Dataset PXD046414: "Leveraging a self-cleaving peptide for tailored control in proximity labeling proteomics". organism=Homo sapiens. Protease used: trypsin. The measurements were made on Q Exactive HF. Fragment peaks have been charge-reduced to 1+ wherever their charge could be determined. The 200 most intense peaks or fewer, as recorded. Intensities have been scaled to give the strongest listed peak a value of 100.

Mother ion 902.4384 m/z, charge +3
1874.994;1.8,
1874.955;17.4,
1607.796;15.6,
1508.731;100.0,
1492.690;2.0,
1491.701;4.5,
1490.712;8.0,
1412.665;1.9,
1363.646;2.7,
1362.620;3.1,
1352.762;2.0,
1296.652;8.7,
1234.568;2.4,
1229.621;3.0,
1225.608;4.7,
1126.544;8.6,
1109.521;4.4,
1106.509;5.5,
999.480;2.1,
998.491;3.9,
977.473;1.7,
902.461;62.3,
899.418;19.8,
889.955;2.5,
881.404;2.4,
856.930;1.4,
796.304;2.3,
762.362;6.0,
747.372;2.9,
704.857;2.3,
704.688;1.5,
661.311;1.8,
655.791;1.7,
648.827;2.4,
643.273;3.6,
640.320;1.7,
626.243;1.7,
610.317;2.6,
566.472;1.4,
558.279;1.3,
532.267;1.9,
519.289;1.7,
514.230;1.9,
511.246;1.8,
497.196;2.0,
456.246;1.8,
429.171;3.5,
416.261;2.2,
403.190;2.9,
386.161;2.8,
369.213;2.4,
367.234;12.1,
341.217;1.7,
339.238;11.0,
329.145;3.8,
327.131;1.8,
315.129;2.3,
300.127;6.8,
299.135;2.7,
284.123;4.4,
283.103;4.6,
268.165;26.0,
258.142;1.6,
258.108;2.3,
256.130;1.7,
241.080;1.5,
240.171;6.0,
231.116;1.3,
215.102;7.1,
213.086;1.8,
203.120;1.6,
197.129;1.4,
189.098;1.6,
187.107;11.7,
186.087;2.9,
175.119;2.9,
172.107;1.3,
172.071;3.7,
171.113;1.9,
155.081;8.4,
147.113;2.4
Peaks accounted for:
147.11  y1
155.08  PG internal
171.11  GI internal
172.07  NG internal
186.09  GQ internal
187.11  a2
197.13  VP internal
213.09  PD internal
215.10  b2
256.13  TPG internal
258.11  QE internal
258.14  y2-NH3
268.17  PGI internal
284.12  PDA internal
300.13  NGQ internal
315.13  GQE internal
329.15  b3
367.23  PGIV internal
369.21  TPGI internal
386.16  b4
429.17  NGQE internal
497.20  b5-NH3
511.25  PDAVQ internal
514.23  b5
532.27  y4
610.32  PDAVQV internal
626.24  b6-NH3
640.32  y11-NH3²⁺
643.27  b6
648.83  y11²⁺
661.31  y5
762.36  y6
881.40  y7-H2O
899.42  y7
998.49  y8
1109.52  y9-NH3
1126.54  y9
1225.61  y10
1296.65  y11
1490.71  y13-H2O
1508.73  y13
1607.80  y14
1874.96  y17
Ranked matches:
- DVNGQESTPGIVPDAVQVHTEEQQK (confidence 99%)
PTMs: none | Chemical formula: C113H181N33O44 | Precursor mass error: -0.2 ppm | Matched intensity: 68% | Backbone bonds with an ion: 17 of 24 | From protein: Histone-lysine N-methyltransferase 2C (KMT2C, Q8NEZ4) | Observed mass: 2704.293 Da | Order not fixed by the main ion series: D1-V2, S7-T8, P9-I11, P13-D14, E22-Q24